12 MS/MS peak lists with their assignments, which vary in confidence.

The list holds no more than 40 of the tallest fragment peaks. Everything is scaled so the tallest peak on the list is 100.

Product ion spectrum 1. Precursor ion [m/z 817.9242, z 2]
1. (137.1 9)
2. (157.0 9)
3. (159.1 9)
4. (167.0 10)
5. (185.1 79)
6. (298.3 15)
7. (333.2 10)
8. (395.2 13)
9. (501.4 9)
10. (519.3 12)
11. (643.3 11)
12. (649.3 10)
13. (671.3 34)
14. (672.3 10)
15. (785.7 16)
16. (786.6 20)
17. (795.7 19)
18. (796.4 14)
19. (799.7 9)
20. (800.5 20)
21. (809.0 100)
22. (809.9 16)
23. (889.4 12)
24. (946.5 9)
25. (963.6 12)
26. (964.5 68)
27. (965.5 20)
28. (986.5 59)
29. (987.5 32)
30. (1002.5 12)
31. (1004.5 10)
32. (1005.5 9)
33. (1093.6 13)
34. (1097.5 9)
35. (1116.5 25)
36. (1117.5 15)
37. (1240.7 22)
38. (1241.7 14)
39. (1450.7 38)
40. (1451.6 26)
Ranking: none found

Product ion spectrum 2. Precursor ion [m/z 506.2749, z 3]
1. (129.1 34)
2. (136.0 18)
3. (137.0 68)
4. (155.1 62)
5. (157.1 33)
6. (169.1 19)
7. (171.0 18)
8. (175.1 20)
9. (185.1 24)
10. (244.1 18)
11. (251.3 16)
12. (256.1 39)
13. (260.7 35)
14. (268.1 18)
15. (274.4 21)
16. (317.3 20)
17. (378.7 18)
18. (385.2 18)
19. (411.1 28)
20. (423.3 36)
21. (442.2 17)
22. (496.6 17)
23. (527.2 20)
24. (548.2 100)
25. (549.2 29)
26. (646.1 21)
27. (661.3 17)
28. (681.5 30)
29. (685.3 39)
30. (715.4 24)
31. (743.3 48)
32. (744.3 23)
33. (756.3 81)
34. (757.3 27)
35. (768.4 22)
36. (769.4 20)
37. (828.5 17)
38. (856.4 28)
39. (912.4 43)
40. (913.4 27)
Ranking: {"ER(+10)DHILSTLGETK(+8)": "99%"}
Calculated monoisotopic mass: 1515.8012 Da
Backbone bonds with an ion: 8 of 12
Source protein: Transcription regulator protein BACH1 (BACH1, O14867)
Species: Homo sapiens
Annotated peaks:
mz,ion
137.0,y1-H2O
155.1,y1
256.1,y2
268.1,a2
378.7,b6-H2O^2
385.2,y3
411.1,b3
442.2,y4
548.2,b4
549.2,b4 isotope
661.3,b5
681.5,b12^2
743.3,y7
744.3,y7 isotope
756.3,b6-H2O
757.3,b6-H2O isotope
856.4,y8

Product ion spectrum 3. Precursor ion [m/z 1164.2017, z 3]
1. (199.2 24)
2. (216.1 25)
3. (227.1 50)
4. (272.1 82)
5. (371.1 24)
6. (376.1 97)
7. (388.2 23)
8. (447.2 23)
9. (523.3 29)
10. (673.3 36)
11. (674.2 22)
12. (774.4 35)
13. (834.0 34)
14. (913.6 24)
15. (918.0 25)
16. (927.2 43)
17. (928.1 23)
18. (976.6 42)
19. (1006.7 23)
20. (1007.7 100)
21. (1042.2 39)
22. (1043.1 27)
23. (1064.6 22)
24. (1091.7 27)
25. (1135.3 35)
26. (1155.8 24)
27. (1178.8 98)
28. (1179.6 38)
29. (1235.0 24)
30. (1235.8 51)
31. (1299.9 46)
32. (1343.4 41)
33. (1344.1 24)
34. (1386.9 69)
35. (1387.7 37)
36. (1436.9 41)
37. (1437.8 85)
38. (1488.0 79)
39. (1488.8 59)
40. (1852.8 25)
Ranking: unassigned

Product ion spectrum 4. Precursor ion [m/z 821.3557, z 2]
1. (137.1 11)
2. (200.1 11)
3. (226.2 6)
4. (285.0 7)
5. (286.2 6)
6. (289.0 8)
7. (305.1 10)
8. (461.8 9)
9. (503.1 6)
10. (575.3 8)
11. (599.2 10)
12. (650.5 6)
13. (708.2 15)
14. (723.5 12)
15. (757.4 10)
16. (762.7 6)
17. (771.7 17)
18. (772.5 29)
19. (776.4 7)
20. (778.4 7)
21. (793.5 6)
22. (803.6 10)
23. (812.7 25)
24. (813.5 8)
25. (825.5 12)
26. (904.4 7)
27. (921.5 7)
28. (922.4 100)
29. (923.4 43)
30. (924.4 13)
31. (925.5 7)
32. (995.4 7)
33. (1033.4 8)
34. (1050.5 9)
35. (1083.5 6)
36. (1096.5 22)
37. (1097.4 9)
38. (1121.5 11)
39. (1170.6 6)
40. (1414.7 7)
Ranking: {"SGC(cam)SEAQPPESPETR(+10)": "99%"}
Calculated monoisotopic mass: 1640.6976 Da
Backbone bonds with an ion: 7 of 14
Source protein: Transforming acidic coiled-coil-containing protein 3 (TACC3, Q9Y6A5)
Species: Homo sapiens
Annotated peaks:
mz,ion
286.2,y2
305.1,b3
461.8,y8^2
503.1,b5-H2O
599.2,y5
825.5,y7
904.4,y8-H2O
922.4,y8
923.4,y8 isotope
1033.4,y9-NH3
1050.5,y9
1121.5,y10

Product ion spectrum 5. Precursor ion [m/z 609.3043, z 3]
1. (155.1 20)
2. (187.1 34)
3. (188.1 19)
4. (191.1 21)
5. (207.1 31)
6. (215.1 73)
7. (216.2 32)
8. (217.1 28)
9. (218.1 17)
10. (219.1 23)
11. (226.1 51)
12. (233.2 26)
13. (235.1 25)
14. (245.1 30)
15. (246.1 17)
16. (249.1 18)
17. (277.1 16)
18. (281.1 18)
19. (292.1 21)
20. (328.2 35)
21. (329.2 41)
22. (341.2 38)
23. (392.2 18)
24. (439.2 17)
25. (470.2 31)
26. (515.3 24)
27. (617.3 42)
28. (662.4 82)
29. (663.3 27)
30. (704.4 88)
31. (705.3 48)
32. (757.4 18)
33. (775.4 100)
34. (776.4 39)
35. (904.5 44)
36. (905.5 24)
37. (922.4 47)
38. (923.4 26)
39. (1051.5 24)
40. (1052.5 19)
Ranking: {"SK(+8)GYAFIEFASFEDAK(+8)": "99%"}
Calculated monoisotopic mass: 1824.8905 Da
Backbone bonds with an ion: 11 of 15
Source protein: Nucleolin (NCL, P19338)
Species: Homo sapiens
Annotated peaks:
mz,ion
155.1,y1
207.1,b2-NH3
226.1,y2
281.1,b3
341.2,y3
470.2,y4
515.3,b5
617.3,y5
662.4,b6
663.3,b6 isotope
704.4,y6
705.3,y6 isotope
757.4,b7-H2O or y7-H2O
775.4,y7
776.4,y7 isotope
904.5,b8
905.5,b8 isotope
922.4,y8
923.4,y8 isotope
1051.5,y9 or b9

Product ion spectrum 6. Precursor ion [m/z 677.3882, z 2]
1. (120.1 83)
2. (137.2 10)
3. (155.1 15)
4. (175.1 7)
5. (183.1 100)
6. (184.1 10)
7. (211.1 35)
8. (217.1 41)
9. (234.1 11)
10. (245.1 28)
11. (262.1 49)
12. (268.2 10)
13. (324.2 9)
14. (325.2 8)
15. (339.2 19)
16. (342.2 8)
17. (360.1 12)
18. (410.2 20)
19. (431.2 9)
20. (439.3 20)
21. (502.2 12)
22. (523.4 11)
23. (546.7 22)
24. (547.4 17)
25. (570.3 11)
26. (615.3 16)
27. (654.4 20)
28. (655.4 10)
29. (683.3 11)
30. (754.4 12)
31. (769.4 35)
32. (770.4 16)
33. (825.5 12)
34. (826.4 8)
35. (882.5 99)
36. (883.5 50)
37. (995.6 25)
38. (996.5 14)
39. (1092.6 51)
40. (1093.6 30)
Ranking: {"FNPILDMLAALK(+8)": "99%"}
Calculated monoisotopic mass: 1352.7617 Da
Backbone bonds with an ion: 10 of 11
Source protein: Phosphorylase b kinase regulatory subunit beta (PHKB, Q93100)
Species: Homo sapiens
Annotated peaks:
mz,ion
137.2,y1-H2O
155.1,y1
234.1,a2
245.1,b2-NH3
262.1,b2
268.2,y2
339.2,y3
342.2,b3-NH3
410.2,y4
523.4,y5
546.7,y10^2
654.4,y6
655.4,y6 isotope
683.3,b6-NH3
769.4,y7
770.4,y7 isotope
882.5,y8
883.5,y8 isotope
995.6,y9
996.5,y9 isotope
1092.6,y10
1093.6,y10 isotope

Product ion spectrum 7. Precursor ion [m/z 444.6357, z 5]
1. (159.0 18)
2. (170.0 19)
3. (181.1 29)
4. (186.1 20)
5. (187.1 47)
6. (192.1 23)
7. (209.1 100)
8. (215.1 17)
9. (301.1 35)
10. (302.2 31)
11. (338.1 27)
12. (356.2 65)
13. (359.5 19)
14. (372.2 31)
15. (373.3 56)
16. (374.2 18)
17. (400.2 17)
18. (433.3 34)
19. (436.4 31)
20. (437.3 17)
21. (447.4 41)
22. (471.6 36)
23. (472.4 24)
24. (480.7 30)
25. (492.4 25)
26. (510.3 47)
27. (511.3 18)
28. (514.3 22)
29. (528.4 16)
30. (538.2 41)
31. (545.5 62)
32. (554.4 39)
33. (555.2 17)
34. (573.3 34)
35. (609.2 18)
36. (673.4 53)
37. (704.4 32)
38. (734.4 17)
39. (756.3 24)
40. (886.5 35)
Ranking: {"FAHIDGDHLTLLNVYHAFK(+8)": "99%"}
Calculated monoisotopic mass: 2218.1415 Da
Backbone bonds with an ion: 9 of 18
Source protein: ATP-dependent RNA helicase DHX15 (DHX15, O43143)
Species: Homo sapiens
Annotated peaks:
mz,ion
302.2,y2
356.2,b3
373.3,y3
374.2,y3 isotope
447.4,b8^2
510.3,y4
511.3,y4 isotope
545.5,b10-H2O^2
554.4,b10^2
673.4,y5
756.3,b7
886.5,y7

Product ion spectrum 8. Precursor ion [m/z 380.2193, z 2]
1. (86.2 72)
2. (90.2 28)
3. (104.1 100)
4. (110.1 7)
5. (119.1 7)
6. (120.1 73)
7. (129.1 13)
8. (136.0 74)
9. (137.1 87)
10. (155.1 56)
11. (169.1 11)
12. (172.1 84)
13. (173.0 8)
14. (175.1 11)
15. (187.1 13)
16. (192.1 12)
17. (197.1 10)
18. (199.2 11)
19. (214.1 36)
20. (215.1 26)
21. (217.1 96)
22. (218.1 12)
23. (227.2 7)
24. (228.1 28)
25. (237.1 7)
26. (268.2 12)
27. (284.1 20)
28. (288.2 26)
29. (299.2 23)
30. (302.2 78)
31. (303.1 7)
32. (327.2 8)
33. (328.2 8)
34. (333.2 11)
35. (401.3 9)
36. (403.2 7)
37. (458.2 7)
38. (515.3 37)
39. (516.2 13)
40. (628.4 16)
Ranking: {"MLGGVFK(+8)": "99%"}
Calculated monoisotopic mass: 758.4240 Da
Backbone bonds with an ion: 4 of 6
Source protein: YTH domain-containing protein 1 (YTHDC1, Q96MU7)
Species: Homo sapiens
Annotated peaks:
mz,ion
86.2,imm L/I
120.1,imm F
137.1,y1-H2O
155.1,y1
217.1,a2
227.2,b2-H2O
228.1,b2-NH3
284.1,b3-H2O or y2-H2O
302.2,y2 or b3
401.3,y3
515.3,y5
516.2,y5 isotope
628.4,y6

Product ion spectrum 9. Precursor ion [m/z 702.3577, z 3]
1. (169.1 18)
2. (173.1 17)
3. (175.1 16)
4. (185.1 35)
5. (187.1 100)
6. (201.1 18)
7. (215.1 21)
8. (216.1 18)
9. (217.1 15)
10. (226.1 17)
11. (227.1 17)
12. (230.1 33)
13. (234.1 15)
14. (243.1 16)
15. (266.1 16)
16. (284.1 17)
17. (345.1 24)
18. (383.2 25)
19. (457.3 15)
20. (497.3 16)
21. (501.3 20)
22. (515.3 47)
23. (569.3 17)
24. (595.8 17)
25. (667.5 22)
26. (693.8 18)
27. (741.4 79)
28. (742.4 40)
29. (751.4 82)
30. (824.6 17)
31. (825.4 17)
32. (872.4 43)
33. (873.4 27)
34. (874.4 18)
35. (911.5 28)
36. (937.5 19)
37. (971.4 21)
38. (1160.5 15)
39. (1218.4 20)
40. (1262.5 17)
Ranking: no confident match

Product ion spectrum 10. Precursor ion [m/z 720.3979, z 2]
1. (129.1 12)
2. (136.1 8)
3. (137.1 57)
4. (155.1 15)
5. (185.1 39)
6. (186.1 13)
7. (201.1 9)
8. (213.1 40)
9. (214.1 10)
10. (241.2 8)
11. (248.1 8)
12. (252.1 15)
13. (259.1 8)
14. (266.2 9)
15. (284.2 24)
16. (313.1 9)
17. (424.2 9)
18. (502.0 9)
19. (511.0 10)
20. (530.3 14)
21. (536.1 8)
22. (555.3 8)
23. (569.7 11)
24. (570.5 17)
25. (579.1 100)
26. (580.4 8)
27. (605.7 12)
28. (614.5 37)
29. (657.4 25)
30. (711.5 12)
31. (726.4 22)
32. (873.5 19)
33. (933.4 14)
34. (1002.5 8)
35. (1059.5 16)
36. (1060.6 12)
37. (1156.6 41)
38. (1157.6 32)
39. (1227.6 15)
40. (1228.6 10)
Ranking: {"VLAPGEFGNHR(+10)PK(+8)": "99%"}
Calculated monoisotopic mass: 1438.7800 Da
Backbone bonds with an ion: 9 of 12
Source protein: BMP-2-inducible protein kinase (BMP2K, Q9NSY1)
Species: Homo sapiens
Annotated peaks:
mz,ion
137.1,y1-H2O
155.1,y1
185.1,a2
213.1,b2
252.1,y2
266.2,b3-H2O
284.2,b3
502.0,y8^2
530.3,y9^2
555.3,y4
579.1,y10^2
614.5,y11^2
711.5,precursor-H2O^2
726.4,y6
873.5,y7
1002.5,y8
1059.5,y9
1060.6,y9 isotope
1156.6,y10
1157.6,y10 isotope
1227.6,y11
1228.6,y11 isotope

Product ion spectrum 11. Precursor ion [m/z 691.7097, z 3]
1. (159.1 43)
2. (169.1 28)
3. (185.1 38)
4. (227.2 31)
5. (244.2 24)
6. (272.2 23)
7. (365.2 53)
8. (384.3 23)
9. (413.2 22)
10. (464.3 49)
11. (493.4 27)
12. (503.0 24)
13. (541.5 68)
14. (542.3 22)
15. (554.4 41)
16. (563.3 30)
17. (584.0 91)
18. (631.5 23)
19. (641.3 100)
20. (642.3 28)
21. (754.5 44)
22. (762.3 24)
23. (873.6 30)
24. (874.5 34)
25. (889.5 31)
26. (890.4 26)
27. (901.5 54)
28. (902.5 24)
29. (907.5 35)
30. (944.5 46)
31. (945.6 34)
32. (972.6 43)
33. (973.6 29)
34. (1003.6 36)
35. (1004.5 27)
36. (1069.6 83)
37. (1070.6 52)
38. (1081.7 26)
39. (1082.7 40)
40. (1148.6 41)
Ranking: {"VQHVVQESPPAFLSGLAQR(+10)": "99%"}
Calculated monoisotopic mass: 2072.1042 Da
Backbone bonds with an ion: 12 of 18
Source protein: General transcription and DNA repair factor IIH helicase subunit XPD (ERCC2, P18074)
Species: Homo sapiens
Annotated peaks:
mz,ion
185.1,y1
365.2,b3
384.3,y3
464.3,b4
503.0,b9^2
554.4,y5
563.3,b5
584.0,y11^2
641.3,y6
642.3,y6 isotope
754.5,y7
901.5,y8
902.5,y8 isotope
907.5,b8
972.6,y9
973.6,y9 isotope
1069.6,y10
1070.6,y10 isotope

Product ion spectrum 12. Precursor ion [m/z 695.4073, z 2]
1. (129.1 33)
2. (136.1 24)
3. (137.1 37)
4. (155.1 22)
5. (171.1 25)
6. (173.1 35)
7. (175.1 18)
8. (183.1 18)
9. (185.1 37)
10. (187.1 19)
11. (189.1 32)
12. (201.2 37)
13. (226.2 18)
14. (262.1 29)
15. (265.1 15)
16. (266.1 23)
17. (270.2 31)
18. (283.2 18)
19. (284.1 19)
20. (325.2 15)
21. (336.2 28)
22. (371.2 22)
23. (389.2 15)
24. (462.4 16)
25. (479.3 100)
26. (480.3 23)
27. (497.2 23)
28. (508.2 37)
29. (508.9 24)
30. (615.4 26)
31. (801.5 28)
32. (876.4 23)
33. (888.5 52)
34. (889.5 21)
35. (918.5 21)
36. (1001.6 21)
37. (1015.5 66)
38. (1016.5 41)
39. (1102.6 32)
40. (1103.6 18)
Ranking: {"STVTLSWK(+8)PVQK(+8)": "99%"}
Calculated monoisotopic mass: 1388.7998 Da
Backbone bonds with an ion: 9 of 11
Source protein: Apoptosis inhibitor 5 (API5, Q9BZZ5)
Species: Homo sapiens
Annotated peaks:
mz,ion
137.1,y1-H2O
155.1,y1
171.1,b2-H2O
189.1,b2
265.1,y2-H2O
266.1,y2-NH3
270.2,b3-H2O
283.2,y2
371.2,b4-H2O
389.2,b4
462.4,y4-NH3
479.3,y4
480.3,y4 isotope
615.4,y5
801.5,y6
888.5,y7
889.5,y7 isotope
1001.6,y8
1102.6,y9
1103.6,y9 isotope

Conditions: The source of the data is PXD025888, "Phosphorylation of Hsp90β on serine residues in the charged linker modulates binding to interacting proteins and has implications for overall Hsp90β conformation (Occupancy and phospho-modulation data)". Species of origin: Homo sapiens. Spectrometer: Orbitrap Fusion. Fragments were measured at unit resolution, so match them within 0.5 m/z.